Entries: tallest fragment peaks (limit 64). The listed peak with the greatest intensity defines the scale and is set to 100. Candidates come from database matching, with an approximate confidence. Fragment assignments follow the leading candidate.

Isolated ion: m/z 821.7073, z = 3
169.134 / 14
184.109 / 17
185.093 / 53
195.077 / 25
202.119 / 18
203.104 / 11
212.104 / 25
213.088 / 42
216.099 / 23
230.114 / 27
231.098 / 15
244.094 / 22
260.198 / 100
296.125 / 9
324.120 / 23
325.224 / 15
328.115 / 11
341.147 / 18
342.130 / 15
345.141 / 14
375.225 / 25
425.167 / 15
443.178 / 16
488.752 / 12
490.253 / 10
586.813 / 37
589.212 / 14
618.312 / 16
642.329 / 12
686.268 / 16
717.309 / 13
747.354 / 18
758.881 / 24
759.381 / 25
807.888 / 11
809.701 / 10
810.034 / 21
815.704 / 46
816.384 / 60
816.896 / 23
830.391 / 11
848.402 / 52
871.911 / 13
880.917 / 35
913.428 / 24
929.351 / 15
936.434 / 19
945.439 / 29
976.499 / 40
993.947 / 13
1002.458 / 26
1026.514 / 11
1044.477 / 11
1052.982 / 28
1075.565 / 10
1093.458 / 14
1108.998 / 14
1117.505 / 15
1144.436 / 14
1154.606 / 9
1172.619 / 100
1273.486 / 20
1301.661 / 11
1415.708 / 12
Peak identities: 260.198 y2 +LK, 375.225 y3 +D, 490.253 y4 +D, 618.312 y5 +Q, 747.354 y6 +E, 848.402 y7 +T, 976.499 y8 +K, 488.752 y8(2+), 1075.565 y9 +V, 1172.619 y10 +P, 586.813 y10(2+), 1301.661 y11 +E, 1415.708 y12 +N, 758.881 y13(2+) +T, 880.917 y15(2+) +EN(deam), 945.439 y16(2+) +E, 1002.458 y17(2+) +N, 1052.982 y18(2+) +T, 1117.505 y19(2+) +E, 230.114 b2 +QT, 830.391 y7-18, 1154.606 y10-18, 642.329 y11-18(2+), 807.888 y14-17(2+), 871.911 y15-18(2+), 936.434 y16-18(2+), 993.947 y17-17(2+), 1044.477 y18-17(2+), 1108.998 y19-17(2+), 212.104 b2-18, 213.088 b2-17, 341.147 b3-18, 342.130 b3-17, 443.178 b4-17, 686.268 b6-17, 929.351 b8-18, 1144.436 b10-18, 1273.486 b11-18, 1093.458 b19-18(2+), 202.119 a2, 815.704 parent-18(3+), 203.104 int. TE-28, 216.099 int. TN, 231.098 int. TE, 244.094 int. NE, 325.224 int. PVK, 345.141 int. ETN, 759.381 y13(2+) 13C
Best match: QTETNEEN(deam)TNEPVKTEQDDLK
Confidence: probable, 95%
Molecular formula: C99H159N27O46; Precursor mass error: +2.8 ppm; Explained intensity: 77%; Backbone bonds with an ion: 17 of 20; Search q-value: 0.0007; From protein: Zygote arrest protein 1 (zar1, Q7T3T8); Species: Danio rerio; Observed mass: 2462.100 Da

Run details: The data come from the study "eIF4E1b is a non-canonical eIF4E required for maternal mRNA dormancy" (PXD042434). The biological source of the sample is Danio rerio. Digestion: trypsin. The method of fragmentation was HCD.